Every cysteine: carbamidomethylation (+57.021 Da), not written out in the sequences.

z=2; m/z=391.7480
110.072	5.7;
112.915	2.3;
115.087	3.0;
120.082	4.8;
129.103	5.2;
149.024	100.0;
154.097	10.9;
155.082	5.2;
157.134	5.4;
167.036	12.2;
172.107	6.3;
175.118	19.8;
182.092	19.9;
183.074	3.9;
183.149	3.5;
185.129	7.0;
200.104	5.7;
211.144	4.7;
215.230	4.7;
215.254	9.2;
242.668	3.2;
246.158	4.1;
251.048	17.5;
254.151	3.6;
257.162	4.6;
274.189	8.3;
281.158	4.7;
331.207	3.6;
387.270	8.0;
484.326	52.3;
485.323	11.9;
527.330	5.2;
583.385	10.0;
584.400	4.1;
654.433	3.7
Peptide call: QAVPLVR
Match confidence: confident, 99%
Modifications: none
Formula: C35H63N11O9
Explained intensity: 39%
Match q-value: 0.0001
Protein match: DNA-directed RNA polymerase subunit beta (rpoB, P9WGY9)
Taxon: Mycobacterium tuberculosis
Observed mass: 781.481 Da
Order taken from the database: none
Ion assignments:
| m/z | ion |
|---|---|
| 172.107 | a2 |
| 175.118 | y1 |
| 182.092 | b2-H2O |
| 183.074 | b2-NH3 |
| 200.104 | b2 |
| 242.668 | y4^2+ |
| 257.162 | y2-NH3 |
| 274.189 | y2 |
| 281.158 | b3-H2O |
| 387.270 | y3 |
| 484.326 | y4 |
| 583.385 | y5 |
| 654.433 | y6 |

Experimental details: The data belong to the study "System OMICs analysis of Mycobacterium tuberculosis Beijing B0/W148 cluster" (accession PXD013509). Origin (species): Mycobacterium tuberculosis. Recorded for this sample: material: cells; medium: Middlebrook 7H9 with OADC; extract: whole-cell lysate, in-gel trypsin digest. Proteolysis was carried out with trypsin. Measured on Q Exactive.